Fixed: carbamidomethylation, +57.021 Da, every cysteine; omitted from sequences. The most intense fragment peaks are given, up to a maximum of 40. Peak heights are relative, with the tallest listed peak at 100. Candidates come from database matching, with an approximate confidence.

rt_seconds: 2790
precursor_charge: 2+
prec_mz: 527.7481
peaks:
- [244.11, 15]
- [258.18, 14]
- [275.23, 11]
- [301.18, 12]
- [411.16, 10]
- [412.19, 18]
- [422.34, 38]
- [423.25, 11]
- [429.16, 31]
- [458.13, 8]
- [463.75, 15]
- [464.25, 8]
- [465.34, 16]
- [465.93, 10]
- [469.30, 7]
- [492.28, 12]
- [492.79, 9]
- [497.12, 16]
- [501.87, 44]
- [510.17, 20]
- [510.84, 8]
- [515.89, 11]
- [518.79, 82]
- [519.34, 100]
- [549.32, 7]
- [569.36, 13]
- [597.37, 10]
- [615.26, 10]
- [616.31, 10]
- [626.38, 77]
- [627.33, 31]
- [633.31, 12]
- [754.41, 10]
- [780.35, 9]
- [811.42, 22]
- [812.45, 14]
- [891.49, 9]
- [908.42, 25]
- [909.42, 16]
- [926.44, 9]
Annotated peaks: 518.79 is parent-H2O 2+, 626.38 is y5, 422.34 is y3, 429.16 is b5, 627.33 is y5 M+1, 908.42 is b9, 811.42 is y7, 412.19 is b5-NH3, 463.75 is y8 2+, 244.11 is b3, 812.45 is y7 M+1, 258.18 is y2-NH3, 569.36 is y4, 633.31 is b7, 492.28 is y9 2+, 301.18 is b4, 275.23 is y2, 423.25 is y3 M+1, 616.31 is b7-NH3, 411.16 is b5-H2O, 615.26 is b7-H2O, 754.41 is y6, 926.44 is y8, 780.35 is b8, 891.49 is b9-NH3, 458.13 is a6, 469.30 is b6-NH3
Suggested sequence: AGDGQGFFQK
Confidence: very strong
Mods: none; Monoisotopic mass: 1053.4880 Da; Mass error: -6.0 ppm; Share of listed intensity explained: 66%; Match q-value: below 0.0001; Taxon: Prymnesium parvum; Neutral mass: 1053.482 Da; Residues whose order the peaks leave open: none

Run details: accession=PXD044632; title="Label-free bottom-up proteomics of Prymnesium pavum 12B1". This sample is of Prymnesium parvum origin. Sample details: strain: 12B1; material: lyophilized cell pellet; extract: tryptic peptides (urea/SDS lysate). The digest was prepared with trypsin. The fragmentation method was CID, and the measurements were made on Orbitrap Fusion. Expect fragment mass errors of up to 0.5 m/z.